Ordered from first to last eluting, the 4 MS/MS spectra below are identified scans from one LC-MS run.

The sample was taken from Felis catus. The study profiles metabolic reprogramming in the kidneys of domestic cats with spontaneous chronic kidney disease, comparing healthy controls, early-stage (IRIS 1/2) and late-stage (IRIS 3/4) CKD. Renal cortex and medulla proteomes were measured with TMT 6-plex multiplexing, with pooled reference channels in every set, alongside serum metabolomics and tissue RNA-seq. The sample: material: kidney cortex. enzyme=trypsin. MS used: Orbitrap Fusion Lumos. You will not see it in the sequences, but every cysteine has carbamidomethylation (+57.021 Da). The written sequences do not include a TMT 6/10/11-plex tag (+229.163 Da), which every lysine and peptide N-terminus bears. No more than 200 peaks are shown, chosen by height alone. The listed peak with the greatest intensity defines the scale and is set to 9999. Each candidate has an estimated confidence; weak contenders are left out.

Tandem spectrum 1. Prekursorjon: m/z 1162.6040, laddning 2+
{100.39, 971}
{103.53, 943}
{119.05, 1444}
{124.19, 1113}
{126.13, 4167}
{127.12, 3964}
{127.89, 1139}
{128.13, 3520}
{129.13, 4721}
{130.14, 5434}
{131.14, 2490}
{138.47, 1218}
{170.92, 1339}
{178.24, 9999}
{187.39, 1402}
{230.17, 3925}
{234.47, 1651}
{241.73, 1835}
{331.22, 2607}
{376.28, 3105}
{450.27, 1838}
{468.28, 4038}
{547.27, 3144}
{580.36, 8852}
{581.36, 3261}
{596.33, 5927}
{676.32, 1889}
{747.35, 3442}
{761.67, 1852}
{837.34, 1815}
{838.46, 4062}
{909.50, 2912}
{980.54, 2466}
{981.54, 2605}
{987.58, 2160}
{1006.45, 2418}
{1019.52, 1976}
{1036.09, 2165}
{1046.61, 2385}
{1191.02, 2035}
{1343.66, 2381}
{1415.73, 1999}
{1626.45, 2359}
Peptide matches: {"THQIEAAPTSSEFDGFK with an M+1 precursor": "confident"}
Cleavages seen: 8 of 16
Source protein: Sterol carrier protein 2 (SCP2, A0ABI7ZBT2)
Organism: Felis catus
Fragment assignments: 376.28 -> y(1)+, 580.36 -> y(3)+, 1343.66 -> y(10)+, 331.22 -> b(1)+, 468.28 -> b(2)+, 596.33 -> b(3)+, 838.46 -> b(5)+, 909.50 -> b(6)+, 980.54 -> b(7)+, 450.27 -> b(2)-H2O+, 230.17 -> tag ion, 126.13 -> reporter, 127.12 -> reporter, 128.13 -> reporter, 129.13 -> reporter, 130.14 -> reporter, 131.14 -> reporter, 581.36 -> y(3)+ isotope, 981.54 -> b(7)+ isotope

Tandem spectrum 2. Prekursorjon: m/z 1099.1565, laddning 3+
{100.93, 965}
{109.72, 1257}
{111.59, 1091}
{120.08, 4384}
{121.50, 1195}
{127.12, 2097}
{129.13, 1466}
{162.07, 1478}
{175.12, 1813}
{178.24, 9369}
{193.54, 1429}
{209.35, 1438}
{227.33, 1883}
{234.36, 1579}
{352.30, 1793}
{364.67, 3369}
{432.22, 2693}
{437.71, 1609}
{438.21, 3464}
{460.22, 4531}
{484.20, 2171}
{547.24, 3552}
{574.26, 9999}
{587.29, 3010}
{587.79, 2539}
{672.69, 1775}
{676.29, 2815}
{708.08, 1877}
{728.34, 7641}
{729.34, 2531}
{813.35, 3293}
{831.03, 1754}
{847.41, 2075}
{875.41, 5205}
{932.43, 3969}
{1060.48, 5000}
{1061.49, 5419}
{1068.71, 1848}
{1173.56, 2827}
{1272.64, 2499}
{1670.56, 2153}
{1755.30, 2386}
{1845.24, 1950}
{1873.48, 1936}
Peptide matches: {"DDNPGFGQLVTPEADAM[Oxidation]CTAFHEN[Deamidated]EQR": "fairly confident"}
Precursor error: +2.4 ppm
Cleavages seen: 13 of 26
Source protein: Albumin (ALB, P49064)
Organism: Felis catus
Fragment assignments: 175.12 -> y(1)+, 432.22 -> y(3)+, 547.24 -> y(4)+, 676.29 -> y(5)+, 813.35 -> y(6)+, 460.22 -> b(2)+, 574.26 -> b(3)+, 728.34 -> b(5)+, 875.41 -> b(6)+, 932.43 -> b(7)+, 1060.48 -> b(8)+, 1173.56 -> b(9)+, 1272.64 -> b(10)+, 847.41 -> a(6)+, 484.20 -> int. PEADA, 120.08 -> imm. F, 127.12 -> reporter, 129.13 -> reporter, 729.34 -> b(5)+ isotope, 1061.49 -> b(8)+ isotope

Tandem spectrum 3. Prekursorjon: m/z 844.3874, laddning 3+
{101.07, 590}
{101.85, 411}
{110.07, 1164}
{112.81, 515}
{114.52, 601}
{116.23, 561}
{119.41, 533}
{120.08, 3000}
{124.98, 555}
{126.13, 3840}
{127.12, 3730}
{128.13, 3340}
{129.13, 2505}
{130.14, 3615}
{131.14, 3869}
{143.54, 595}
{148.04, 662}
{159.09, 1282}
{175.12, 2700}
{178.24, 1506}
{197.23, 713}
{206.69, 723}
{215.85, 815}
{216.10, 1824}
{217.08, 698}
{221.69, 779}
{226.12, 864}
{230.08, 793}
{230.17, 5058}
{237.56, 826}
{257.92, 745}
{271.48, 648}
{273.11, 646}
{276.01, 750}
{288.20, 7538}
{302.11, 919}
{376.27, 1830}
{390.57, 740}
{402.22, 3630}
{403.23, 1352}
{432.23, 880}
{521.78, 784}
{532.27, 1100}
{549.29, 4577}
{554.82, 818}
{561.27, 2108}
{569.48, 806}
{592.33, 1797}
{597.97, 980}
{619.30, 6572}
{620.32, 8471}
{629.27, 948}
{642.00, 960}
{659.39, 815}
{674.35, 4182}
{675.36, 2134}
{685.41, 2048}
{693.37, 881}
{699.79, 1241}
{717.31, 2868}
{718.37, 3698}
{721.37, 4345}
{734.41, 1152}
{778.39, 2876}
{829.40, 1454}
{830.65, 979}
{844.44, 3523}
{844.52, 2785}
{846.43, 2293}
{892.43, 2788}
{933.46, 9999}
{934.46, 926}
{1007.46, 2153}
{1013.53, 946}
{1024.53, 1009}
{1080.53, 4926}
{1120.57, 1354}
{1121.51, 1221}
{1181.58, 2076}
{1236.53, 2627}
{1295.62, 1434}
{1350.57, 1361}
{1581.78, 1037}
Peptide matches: {"GDFATGNN[Deamidated]NDNTFSQVSEDLR": "fairly confident"}
Precursor error: -0.3 ppm
Cleavages seen: 19 of 20
Source protein: Fibrinogen alpha chain (FGA, A0ABI7Z0H7)
Organism: Felis catus
Fragment assignments: 175.12 -> y(1)+, 288.20 -> y(2)+, 403.23 -> y(3)+, 532.27 -> y(4)+, 619.30 -> y(5)+, 718.37 -> y(6)+, 846.43 -> y(7)+, 933.46 -> y(8)+, 1080.53 -> y(9)+, 1181.58 -> y(10)+, 1295.62 -> y(11)+, 402.22 -> b(2)+, 549.29 -> b(3)+, 620.32 -> b(4)+, 721.37 -> b(5)+, 778.39 -> b(6)+, 892.43 -> b(7)+, 1007.46 -> b(8)+, 1121.51 -> b(9)+, 1236.53 -> b(10)+, 1350.57 -> b(11)+, 829.40 -> y(7)-NH3+, 592.33 -> a(4)+, 693.37 -> a(5)+, 216.10 -> int. NT, 217.08 -> int. SE, 230.08 -> int. NN[Deamidated], 101.07 -> imm. Q, 120.08 -> imm. F, 230.17 -> tag ion, 126.13 -> reporter, 127.12 -> reporter, 128.13 -> reporter, 129.13 -> reporter, 130.14 -> reporter, 131.14 -> reporter, 934.46 -> y(8)+ isotope

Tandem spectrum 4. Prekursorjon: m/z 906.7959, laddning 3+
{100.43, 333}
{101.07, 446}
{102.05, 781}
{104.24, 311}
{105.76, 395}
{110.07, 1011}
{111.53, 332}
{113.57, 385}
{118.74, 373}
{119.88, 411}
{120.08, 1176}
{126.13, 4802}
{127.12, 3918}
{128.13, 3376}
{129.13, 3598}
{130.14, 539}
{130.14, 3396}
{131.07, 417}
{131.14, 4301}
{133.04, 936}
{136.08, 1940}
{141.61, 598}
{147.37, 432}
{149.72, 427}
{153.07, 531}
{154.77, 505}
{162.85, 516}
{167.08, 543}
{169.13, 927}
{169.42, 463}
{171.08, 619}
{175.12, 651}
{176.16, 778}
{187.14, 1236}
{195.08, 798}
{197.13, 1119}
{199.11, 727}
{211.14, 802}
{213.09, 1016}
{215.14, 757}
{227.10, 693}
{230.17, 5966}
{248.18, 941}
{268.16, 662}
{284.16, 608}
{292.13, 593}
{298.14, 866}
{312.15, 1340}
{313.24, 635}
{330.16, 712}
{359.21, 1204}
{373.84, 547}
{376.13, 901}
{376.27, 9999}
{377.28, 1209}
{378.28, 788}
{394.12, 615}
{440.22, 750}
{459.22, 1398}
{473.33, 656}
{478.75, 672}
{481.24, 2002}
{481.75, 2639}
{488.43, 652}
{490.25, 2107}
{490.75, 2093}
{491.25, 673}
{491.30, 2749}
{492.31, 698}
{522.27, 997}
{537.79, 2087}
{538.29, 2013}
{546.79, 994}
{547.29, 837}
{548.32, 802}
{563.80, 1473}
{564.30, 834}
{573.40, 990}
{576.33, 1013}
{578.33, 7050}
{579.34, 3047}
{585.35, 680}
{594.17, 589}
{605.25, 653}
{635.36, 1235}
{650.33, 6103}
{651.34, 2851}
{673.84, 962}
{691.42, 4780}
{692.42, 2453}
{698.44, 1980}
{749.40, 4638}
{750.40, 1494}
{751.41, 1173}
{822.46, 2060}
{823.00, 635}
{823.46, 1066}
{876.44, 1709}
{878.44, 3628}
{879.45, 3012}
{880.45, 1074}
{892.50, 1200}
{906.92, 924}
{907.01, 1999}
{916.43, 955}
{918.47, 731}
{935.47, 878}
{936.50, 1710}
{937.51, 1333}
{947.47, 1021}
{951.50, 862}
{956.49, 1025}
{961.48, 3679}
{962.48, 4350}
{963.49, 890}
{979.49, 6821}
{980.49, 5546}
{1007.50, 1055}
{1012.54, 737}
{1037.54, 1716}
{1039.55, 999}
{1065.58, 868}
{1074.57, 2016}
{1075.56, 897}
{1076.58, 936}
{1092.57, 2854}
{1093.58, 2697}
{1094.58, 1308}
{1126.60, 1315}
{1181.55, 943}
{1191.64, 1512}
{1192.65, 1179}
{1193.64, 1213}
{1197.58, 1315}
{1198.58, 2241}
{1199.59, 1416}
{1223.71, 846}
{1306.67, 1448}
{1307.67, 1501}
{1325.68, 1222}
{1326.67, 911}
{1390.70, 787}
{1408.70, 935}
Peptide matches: {"EYQVETIVDTLCTNMLSDK with an M+1 precursor": "fairly confident"}
Cleavages seen: 17 of 18
Fragment assignments: 376.27 -> y(1)+, 491.30 -> y(2)+, 578.33 -> y(3)+, 691.42 -> y(4)+, 822.46 -> y(5)+, 936.50 -> y(6)+, 1037.54 -> y(7)+, 1197.58 -> y(8)+, 359.21 -> b(1)+, 522.27 -> b(2)+, 650.33 -> b(3)+, 749.40 -> b(4)+, 878.44 -> b(5)+, 979.49 -> b(6)+, 1092.57 -> b(7)+, 1191.64 -> b(8)+, 1306.67 -> b(9)+, 961.48 -> b(6)-H2O+, 1074.57 -> b(7)-H2O+, 951.50 -> a(6)+, 187.14 -> int. TI-CO, 197.13 -> int. TI-H2O, 215.14 -> int. TI, 292.13 -> int. YQ, 312.15 -> int. VET-H2O, 330.16 -> int. VET, 376.13 -> int. CTN, 101.07 -> imm. Q, 102.05 -> imm. E, 133.04 -> imm. C(cam), 136.08 -> imm. Y, 230.17 -> tag ion, 126.13 -> reporter, 127.12 -> reporter, 128.13 -> reporter, 129.13 -> reporter, 130.14 -> reporter, 130.14 -> reporter, 131.14 -> reporter, 377.28 -> y(1)+ isotope, 492.31 -> y(2)+ isotope, 579.34 -> y(3)+ isotope, 651.34 -> b(3)+ isotope, 692.42 -> y(4)+ isotope, 750.40 -> b(4)+ isotope, 751.41 -> b(4)+ 2nd isotope, 823.46 -> y(5)+ isotope, 879.45 -> b(5)+ isotope, 880.45 -> b(5)+ 2nd isotope, 937.51 -> y(6)+ isotope, 962.48 -> b(6)-H2O+ isotope, 963.49 -> b(6)-H2O+ 2nd isotope, 980.49 -> b(6)+ isotope, 1075.56 -> b(7)-H2O+ isotope, 1093.58 -> b(7)+ isotope, 1094.58 -> b(7)+ 2nd isotope, 1192.65 -> b(8)+ isotope, 1193.64 -> b(8)+ 2nd isotope, 1198.58 -> y(8)+ isotope, 1199.59 -> y(8)+ 2nd isotope, 1307.67 -> b(9)+ isotope